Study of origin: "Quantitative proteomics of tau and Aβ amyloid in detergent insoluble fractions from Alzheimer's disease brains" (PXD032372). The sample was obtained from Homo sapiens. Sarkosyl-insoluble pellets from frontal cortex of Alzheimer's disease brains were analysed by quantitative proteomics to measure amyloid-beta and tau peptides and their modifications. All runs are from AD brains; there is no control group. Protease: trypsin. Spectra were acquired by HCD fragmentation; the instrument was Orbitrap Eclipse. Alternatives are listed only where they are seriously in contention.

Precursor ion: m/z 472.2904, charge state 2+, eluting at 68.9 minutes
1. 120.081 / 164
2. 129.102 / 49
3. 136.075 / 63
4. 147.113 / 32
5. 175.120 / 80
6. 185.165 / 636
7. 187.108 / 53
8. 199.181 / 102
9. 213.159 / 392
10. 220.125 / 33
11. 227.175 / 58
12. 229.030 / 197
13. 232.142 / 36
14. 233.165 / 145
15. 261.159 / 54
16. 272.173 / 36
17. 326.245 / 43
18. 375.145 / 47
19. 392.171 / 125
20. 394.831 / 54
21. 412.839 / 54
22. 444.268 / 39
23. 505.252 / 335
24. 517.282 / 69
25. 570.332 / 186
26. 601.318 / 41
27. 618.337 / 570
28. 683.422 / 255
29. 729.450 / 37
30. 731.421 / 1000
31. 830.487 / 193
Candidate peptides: {"IVILLC[Carbamidomethyl]GR": "99%"}
Modifications: carbamidomethylation on C6 | Precursor mass error: -2.3 ppm | Share of listed intensity explained: 71% | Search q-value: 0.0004 | Organism: Homo sapiens | Neutral mass: 942.566 Da
Explained peaks:
y1: 175.120
a2: 185.165
internal-IL-28: 199.181
b2: 213.159
internal-IL: 227.175
y2: 232.142
b3: 326.245
y3-17: 375.145
y3: 392.171
y4: 505.252
y5-17: 601.318
y5: 618.337
y6: 731.421
y7: 830.487